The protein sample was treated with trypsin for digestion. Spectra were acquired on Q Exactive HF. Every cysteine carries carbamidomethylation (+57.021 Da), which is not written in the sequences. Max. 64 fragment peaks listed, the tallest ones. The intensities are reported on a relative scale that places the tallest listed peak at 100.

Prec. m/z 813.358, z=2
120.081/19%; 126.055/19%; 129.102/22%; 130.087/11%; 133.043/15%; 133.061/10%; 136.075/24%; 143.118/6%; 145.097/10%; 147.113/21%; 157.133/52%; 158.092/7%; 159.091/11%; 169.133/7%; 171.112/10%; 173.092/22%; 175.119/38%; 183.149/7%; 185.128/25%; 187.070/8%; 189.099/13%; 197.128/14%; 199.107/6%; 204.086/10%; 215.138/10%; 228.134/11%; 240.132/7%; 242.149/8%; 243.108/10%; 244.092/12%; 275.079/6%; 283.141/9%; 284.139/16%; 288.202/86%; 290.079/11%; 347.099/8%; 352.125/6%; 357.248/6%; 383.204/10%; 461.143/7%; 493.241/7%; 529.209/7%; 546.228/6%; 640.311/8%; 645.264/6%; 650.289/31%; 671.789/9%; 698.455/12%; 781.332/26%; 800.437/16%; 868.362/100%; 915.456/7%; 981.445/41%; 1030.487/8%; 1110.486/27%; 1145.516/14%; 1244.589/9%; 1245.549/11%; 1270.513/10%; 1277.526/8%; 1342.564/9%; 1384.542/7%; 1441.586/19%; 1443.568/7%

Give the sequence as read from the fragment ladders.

For precursor m/z 813.358 and charge 2+: neutral mass 1624.701 Da.

y series from the C-terminal end, starting value H2O + H+ (19.018):
y1 175.119: +156.101 = R
y2 288.202: +113.083 = L/I
y ion 781.332: +493.130 = unidentified residues
y ion 868.362: +87.030 = S
y ion 981.445: +113.083 = L/I
y ion 1110.486: +129.041 = E
y ion 1270.513: +160.027 = C(+57.02)
y ion 1441.586: +171.073 = possibly G + N (order not shown)
Gap from the last y ion to MH+: 184.12 = possibly A + L/I (order not shown)

b series from the N-terminal end, starting value H+ (1.007):
b2 185.128: +184.121 = possibly A + L/I (order not shown)
b3 242.149: +57.021 = G
b ion 645.264: +403.115 = unidentified residues

The complement of y 1270.513 lies 114.05 from b 242.149: a mass that would fit N, or G + G

The steps fix <gap 184.121>G<gap 114.05>CELS<gap 493.130>LR, where a mass stands for residues that they leave open. L = Leu or Ile.

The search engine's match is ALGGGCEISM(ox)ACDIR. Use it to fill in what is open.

The gap of 184.121 is AL, calculated 184.121.
The gap of 114.05 is GG, calculated 114.043.
The gap of 493.130 is M(ox)AC(cam)D, calculated 493.130.
Its calculated mass is 1624.701 Da, and the precursor gives 1624.701.

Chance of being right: 99%
Assignments: 175.119 is y1 | 288.202 is y2 | 781.332 is y6 | 868.362 is y7 | 981.445 is y8 | 1110.486 is y9 | 1270.513 is y10 | 1441.586 is y13 | 185.128 is b2 | 242.149 is b3 | 645.264 is b7 | 158.092 is y1-NH3 | 546.228 is y4-NH3 | 157.133 is a2 | 143.118 is LG-CO internal | 171.112 is LG internal | 228.134 is LGG internal | 275.079 is GGC internal | 290.079 is CE internal | 347.099 is GCE internal | 133.043 is immonium C(cam)